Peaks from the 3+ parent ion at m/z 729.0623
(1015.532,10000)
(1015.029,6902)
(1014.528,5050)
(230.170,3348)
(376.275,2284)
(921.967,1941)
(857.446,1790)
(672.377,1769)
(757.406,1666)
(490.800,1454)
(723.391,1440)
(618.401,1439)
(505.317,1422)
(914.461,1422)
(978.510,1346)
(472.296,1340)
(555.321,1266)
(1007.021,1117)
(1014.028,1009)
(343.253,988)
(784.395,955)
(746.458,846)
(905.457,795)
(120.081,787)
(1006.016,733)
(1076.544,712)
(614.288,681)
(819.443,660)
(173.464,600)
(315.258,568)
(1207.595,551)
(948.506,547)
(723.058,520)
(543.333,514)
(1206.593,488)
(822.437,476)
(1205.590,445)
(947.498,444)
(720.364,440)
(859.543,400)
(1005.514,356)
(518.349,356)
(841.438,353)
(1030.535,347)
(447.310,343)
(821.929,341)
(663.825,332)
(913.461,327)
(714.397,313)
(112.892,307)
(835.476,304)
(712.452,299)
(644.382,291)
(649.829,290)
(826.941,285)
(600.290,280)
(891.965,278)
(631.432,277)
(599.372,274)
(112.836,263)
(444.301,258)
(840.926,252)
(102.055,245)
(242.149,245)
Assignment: none found
Observed mass: 2184.165 Da

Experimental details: Taxonomy: Thermochaetoides thermophila. Recorded for this sample: strain: CGMCC 3.17990; material: mycelium; medium: CCM medium; time: 3 days growth; temperature: 30, 50 and 55 °C mixed in one TMT set; fraction: 6. Proteins were cut into peptides with trypsin. Which instrument and fragmentation? Q Exactive Plus and HCD.